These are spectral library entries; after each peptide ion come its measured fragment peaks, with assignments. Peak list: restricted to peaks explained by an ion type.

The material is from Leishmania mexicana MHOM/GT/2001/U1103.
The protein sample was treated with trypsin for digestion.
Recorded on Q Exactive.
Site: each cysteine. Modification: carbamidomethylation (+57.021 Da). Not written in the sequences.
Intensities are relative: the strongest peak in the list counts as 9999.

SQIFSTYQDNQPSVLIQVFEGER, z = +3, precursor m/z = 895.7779
[185.092, 563] = internal-PS
[199.072, 173] = b2-NH3
[216.098, 9999] = b2
[242.150, 503] = internal-QI
[266.150, 1181] = internal-PSV-H2O
[284.161, 1522] = internal-PSV
[292.129, 615] = internal-YQ
[329.183, 3913] = b3
[358.136, 597] = internal-QDN
[361.184, 2959] = y3
[397.245, 762] = internal-PSVL
[476.251, 773] = b4
[490.226, 1312] = y4
[637.295, 5004] = y5
[736.364, 4281] = y6
[846.416, 629] = y7-H2O
[847.399, 1518] = y7-NH3
[864.422, 7754] = y7
[977.506, 6891] = y8
[1090.590, 5574] = y9
[1189.657, 1538] = y10
[1276.700, 1514] = y11
[1312.583, 812] = b11
[1355.727, 158] = y12-H2O
[1373.743, 9634] = y12
Match probability: 99%

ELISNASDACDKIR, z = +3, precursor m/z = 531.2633
[158.093, 853] = y1-NH3
[173.128, 1729] = internal-IS-CO
[175.119, 3774] = y1
[186.089, 665] = internal-NA
[201.124, 719] = internal-IS
[202.082, 4238] = internal-SN
[215.139, 9999] = a2
[243.135, 2409] = b2
[273.120, 1137] = internal-SNA
[288.204, 328] = y2
[381.702, 1313] = y6++
[416.299, 3074] = y3
[482.729, 2273] = y8++
[518.247, 2545] = y9++
[610.270, 636] = y11-NH3++
[618.788, 2336] = y11++
[691.354, 2691] = y5
[762.395, 5270] = y6
[877.420, 3946] = y7
[964.453, 6091] = y8
[1035.490, 2835] = y9
Match probability: 99%